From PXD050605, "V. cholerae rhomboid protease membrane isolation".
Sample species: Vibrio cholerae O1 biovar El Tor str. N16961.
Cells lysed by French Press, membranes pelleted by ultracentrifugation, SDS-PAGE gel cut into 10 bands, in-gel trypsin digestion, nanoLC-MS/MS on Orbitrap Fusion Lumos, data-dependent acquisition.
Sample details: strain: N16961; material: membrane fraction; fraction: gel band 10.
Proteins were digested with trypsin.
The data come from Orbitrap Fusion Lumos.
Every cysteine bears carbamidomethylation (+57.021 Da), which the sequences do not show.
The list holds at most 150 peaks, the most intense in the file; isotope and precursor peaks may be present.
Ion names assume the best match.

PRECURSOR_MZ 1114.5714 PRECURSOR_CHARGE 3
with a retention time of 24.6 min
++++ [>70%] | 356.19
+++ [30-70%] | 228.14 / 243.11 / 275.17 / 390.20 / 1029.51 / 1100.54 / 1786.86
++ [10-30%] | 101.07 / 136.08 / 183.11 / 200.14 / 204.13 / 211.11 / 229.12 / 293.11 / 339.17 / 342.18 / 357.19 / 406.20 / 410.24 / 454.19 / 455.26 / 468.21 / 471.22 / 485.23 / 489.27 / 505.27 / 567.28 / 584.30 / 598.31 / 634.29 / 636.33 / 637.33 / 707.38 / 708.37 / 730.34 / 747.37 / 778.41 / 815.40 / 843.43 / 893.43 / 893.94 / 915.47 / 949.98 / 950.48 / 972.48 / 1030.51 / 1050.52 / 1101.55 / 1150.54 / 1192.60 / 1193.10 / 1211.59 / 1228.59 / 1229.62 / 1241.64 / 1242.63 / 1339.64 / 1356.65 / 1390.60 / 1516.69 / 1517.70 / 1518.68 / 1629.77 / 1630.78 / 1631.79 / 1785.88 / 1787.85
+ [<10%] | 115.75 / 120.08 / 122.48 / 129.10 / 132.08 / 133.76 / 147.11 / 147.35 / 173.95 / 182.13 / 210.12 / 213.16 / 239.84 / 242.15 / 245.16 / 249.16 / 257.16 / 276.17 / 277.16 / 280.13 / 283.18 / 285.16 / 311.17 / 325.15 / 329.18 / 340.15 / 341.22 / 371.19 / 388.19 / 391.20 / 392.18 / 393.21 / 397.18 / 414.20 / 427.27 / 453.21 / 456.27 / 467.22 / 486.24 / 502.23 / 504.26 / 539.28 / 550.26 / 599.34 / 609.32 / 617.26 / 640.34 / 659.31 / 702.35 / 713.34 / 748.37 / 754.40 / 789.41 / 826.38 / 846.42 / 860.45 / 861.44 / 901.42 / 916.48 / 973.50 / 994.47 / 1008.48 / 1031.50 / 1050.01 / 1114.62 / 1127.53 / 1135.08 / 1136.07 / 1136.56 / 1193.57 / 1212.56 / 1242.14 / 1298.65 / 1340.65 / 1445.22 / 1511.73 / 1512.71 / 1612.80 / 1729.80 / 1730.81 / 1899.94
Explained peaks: y_1+ 147.11 | y_2+ 204.13 | y_3+ 275.17 | y_4+ 390.20 | y_5+ 489.27 | y_6+ 636.33 | y_7+ 707.38 | y_8+ 778.41 | y_9+ 915.47 | y_10+ 972.48 | y_11+ 1029.51 | y_12+ 1100.54 | y_13+ 1228.59 | y_14+ 1356.65 | y_15+ 1516.69 | y_16+ 1629.77 | y_16++ 815.40 | y_18+ 1785.88 | y_18++ 893.43 | y_19++ 949.98 | y_21++ 1050.01 | y_23++ 1135.08 | y_25++ 1241.64 | b_2+ 228.14 | b_3+ 356.19 | b_4+ 455.26 | b_5+ 584.30 | b_6+ 747.37 | b_7+ 860.45 | y_1-H2O+ 129.10 | y_3-H2O+ 257.16 | y_13-NH3+ 1211.59 | y_14-NH3+ 1339.64 | b_2-H2O+ 210.12 | b_2-NH3+ 211.11 | b_3-NH3+ 339.17 | b_5-NH3+ 567.28 | b_6-NH3+ 730.34 | b_7-NH3+ 843.43 | a_2+ 200.14 | a_4+ 427.27 | LV internal 213.16 | VE internal 229.12 | AIG internal 242.15 | NQ internal 243.11 | YL-CO internal 249.16 | YL internal 277.16 | NGL internal 285.16 | EY internal 293.11 | AIGV internal 341.22 | NQV internal 342.18 | EYL-H2O internal 388.19 | VEY internal 392.18 | EYL internal 406.20 | NGLE internal 414.20 | NQVE internal 471.22 | VEYL internal 505.27 | Imm-Q 101.07 | Imm-F 120.08 | Imm-Y 136.08 | y_4+ M+1 391.20 | b_4+ M+1 456.27 | y_6+ M+1 637.33 | y_7+ M+1 708.37 | b_6+ M+1 748.37 | y_18++ M+1 893.94 | y_9+ M+1 916.48 | y_19++ M+1 950.48 | y_11+ M+1 1030.51 | y_21++ M+1 1050.52 | y_12+ M+1 1101.55 | y_25++ M+1 1242.14 | y_14-NH3+ M+1 1340.65 | y_15+ M+1 1517.70 | y_16+ M+1 1630.78 | y_16+ M+2 1631.79
Best candidate: INQVEYLVNGLEAIGVICQQAGGHAAFVDAGK
Certainty: 0.99
Modified residues: only the fixed ones | Chemical formula: C147H233N41O46S | Calculated monoisotopic mass: 3340.6874 Da | Mass error: +1.5 ppm | Intensity explained: 66% | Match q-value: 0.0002 | Protein: Tryptophanase (tnaA, Q9KN05) | Residues: 335-366 | Species: Vibrio cholerae | Neutral mass: 3340.692 Da | Residues the ladder does not order: I1-N2, V8-N9, G10-L11, E12-A13, G15-V16